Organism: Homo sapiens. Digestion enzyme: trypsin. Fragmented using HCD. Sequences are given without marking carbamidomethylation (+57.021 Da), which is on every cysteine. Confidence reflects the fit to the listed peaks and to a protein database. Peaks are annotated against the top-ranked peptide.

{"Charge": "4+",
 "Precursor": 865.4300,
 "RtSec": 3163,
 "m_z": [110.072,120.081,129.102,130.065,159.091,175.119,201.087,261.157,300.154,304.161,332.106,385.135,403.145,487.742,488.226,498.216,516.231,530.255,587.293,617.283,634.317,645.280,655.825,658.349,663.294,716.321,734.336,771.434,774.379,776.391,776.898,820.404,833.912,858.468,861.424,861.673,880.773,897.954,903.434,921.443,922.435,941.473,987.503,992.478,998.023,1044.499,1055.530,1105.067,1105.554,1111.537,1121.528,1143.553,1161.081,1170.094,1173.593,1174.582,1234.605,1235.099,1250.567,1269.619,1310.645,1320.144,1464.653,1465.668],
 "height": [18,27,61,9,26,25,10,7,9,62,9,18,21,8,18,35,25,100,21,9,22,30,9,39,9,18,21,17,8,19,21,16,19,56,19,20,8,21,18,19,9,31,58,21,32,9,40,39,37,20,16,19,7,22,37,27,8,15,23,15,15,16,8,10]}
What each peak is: 175.119: y1 | 304.161: y2 | 530.255: y4 | 658.349: y5 | 771.434: y6 | 858.468: y7 | 987.503: y8 | 1173.593: y9 | 587.293: y9(2+) | 1310.645: y10 | 655.825: y10(2+) | 776.391: y12(2+) | 833.912: y13(2+) | 897.954: y14(2+) | 941.473: y15(2+) | 998.023: y16(2+) | 1055.530: y17(2+) | 1105.067: y18(2+) | 1269.619: y21(2+) | 1320.144: y22(2+) | 634.317: b6 | 820.404: b7 | 921.443: b8 | 992.478: b9 | 1121.528: b10 | 1250.567: b11 | 1464.653: b13 | 1143.553: b20(2+) | 1161.081: y19-17(2+) | 617.283: b6-17 | 903.434: b8-18 | 487.742: b9-18(2+) | 488.226: b9-17(2+) | 201.087: internal AE | 110.072: imm(H) | 120.081: imm(F) | 159.091: imm(W) | 776.898: y12(2+) iso1 | 1465.668: b13 iso1
Candidate sequences:
1. KAEASFWTAEEVDLSKDIQHWESLKPEER - probable
Modified residues: none; Monoisotopic mass: 3457.6790 Da; Share of listed intensity explained: 67%; Backbone bonds with an ion: 21 of 28; Order not shown by the fragments: K1-F6, I18-Q19, P26-E27